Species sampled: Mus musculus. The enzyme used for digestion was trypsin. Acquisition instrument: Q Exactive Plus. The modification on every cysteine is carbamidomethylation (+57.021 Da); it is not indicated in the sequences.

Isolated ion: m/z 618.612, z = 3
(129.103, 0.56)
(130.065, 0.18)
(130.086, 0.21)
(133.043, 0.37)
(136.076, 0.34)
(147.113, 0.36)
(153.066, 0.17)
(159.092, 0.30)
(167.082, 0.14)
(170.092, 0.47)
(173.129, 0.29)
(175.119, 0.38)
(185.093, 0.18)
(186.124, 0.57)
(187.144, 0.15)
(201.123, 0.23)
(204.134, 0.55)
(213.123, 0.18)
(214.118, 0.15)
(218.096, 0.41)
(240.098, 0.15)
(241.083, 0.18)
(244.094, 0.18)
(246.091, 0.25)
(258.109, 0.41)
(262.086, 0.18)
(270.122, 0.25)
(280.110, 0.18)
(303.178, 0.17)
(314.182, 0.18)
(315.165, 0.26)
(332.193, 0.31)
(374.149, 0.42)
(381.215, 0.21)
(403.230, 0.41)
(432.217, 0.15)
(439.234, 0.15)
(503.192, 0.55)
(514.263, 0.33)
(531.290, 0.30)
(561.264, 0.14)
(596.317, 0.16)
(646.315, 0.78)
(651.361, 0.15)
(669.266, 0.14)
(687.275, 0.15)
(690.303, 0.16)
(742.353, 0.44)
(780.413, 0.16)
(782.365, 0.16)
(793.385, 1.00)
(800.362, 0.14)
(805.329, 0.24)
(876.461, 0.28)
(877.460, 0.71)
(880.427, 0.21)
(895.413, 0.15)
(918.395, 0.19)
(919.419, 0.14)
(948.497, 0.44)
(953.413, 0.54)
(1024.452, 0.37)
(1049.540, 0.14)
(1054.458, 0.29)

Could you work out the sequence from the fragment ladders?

Precursor m/z 618.612, charge 3+, neutral mass 1852.814 Da.

Start at 19.018 (water plus a proton) and follow the y series from the C-terminus:
y1 147.113: +128.095 = K
y2 204.134: +57.021 = G
y3 332.193: +128.059 = Q
y4 403.230: +71.037 = A
y5 531.290: +128.060 = Q
y6 646.315: +115.025 = D
y7 793.385: +147.070 = F
y8 953.413: +160.028 = C(+57.02)
y9 1054.458: +101.045 = T
Spacing between the final y ion and MH+: 799.36 = a gap of unknown composition

b fragments, read from the N-terminus, starting with one proton (1.007):
b2 246.091: +245.084 = possibly M + N (order not shown)
b3 374.149: +128.058 = Q
b4 503.192: +129.043 = E
b6 687.275: +184.083 = possibly P + S (order not shown)
b7 800.362: +113.087 = L/I

Result: <gap 245.084>QE<gap 184.083>LTCFDQAQGK, incomplete where a mass is shown. L is written for L/I.

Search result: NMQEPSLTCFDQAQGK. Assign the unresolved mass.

The gap of 245.084 is NM, calculated 245.083.
The gap of 184.083 is PS, calculated 184.085.
Peptide mass: 1852.808 Da (calculated).

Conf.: 99%
Explained peaks: y(1) = 147.113, y(2) = 204.134, y(3) = 332.193, y(4) = 403.230, y(5) = 531.290, y(6) = 646.315, y(7) = 793.385, y(8) = 953.413, y(9) = 1054.458, b(2) = 246.091, b(3) = 374.149, b(4) = 503.192, b(6) = 687.275, b(7) = 800.362, y(1)-H2O = 129.103, y(1)-NH3 = 130.086, y(2)-H2O = 186.124, y(3)-H2O = 314.182, y(3)-NH3 = 315.165, y(5)-NH3 = 514.263, b(6)-H2O = 669.266, a(2) = 218.096, int(PS-H2O) = 167.082, int(SL-CO) = 173.129, int(PS) = 185.093, int(SL) = 201.123, int(QE-H2O) = 240.098, int(DQ) = 244.094, int(QE) = 258.109, int(TC) = 262.086, immonium C(cam) = 133.043